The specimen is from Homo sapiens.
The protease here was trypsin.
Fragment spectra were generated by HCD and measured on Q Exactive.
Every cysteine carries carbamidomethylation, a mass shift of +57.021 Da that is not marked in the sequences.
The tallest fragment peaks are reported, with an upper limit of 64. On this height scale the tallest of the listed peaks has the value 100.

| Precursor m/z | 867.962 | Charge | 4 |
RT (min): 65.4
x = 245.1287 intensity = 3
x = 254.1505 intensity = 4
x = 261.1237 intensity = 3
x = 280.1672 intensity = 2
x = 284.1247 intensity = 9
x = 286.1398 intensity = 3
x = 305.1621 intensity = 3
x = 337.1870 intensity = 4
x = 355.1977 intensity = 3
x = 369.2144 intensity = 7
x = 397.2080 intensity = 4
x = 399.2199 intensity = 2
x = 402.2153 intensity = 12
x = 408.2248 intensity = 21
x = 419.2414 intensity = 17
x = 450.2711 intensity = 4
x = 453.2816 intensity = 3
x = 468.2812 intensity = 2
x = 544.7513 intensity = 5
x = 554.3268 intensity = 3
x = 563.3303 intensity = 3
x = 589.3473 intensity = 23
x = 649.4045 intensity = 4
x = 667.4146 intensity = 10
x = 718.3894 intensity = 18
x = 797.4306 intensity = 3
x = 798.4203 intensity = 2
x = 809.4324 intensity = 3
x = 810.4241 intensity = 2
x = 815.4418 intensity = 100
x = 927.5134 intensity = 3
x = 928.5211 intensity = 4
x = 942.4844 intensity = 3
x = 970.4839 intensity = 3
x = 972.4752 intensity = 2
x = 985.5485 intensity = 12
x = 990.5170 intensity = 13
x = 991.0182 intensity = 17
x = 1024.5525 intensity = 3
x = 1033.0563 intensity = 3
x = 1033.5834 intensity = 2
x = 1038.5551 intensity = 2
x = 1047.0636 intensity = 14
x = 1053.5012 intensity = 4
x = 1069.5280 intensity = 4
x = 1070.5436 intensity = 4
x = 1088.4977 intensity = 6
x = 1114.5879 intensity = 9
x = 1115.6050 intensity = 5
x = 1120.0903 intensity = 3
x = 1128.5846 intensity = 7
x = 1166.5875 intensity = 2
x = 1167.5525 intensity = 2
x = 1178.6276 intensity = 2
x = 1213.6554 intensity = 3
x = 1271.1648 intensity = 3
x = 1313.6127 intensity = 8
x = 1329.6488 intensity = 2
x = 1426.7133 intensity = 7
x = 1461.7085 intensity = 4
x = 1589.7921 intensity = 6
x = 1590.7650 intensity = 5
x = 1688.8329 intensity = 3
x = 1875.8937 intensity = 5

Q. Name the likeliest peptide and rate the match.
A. AKGPVTIPYPLFQSHVEDLYVEGLPEGIPFR
Certainty: high, 99%

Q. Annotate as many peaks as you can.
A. 815.44 y7; 589.35 y5; 408.22 y7++; 718.39 y6; 991.02 b18++ isotope; 419.24 y3; 1047.06 b19++; 990.52 b18++; 985.55 y9; 402.22 y3-NH3; 667.41 b7; 1114.59 y10; 284.12 int. PEG; 1128.58 b20++; 397.21 int. EGLP; 928.52 y8; 254.15 int. GPV; 649.40 b7-H2O; 337.19 b4-NH3; 453.28 b5; 261.12 int. PY; 1271.16 b23++; 554.33 b6; 286.14 int. VEG; 355.20 int. GPVT; 1120.09 b20-NH3++; 1213.66 y11; 305.16 y2-NH3; 797.43 y7-H2O; 245.13 int. PF; 1038.56 b19-NH3++; 399.22 y7-H2O++; 798.42 y7-NH3; 810.42 b15-NH3++; 1166.59 y20++

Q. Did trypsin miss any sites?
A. Yes; the enzyme missed 1, after K2.

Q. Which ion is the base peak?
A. The peak at m/z 815.4418 comes from y7, that is, the last 7 residues (PEGIPFR), charge 1+.

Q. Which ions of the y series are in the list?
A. y3, y5, y6, y7, y8, y9, y10, y11 and y20.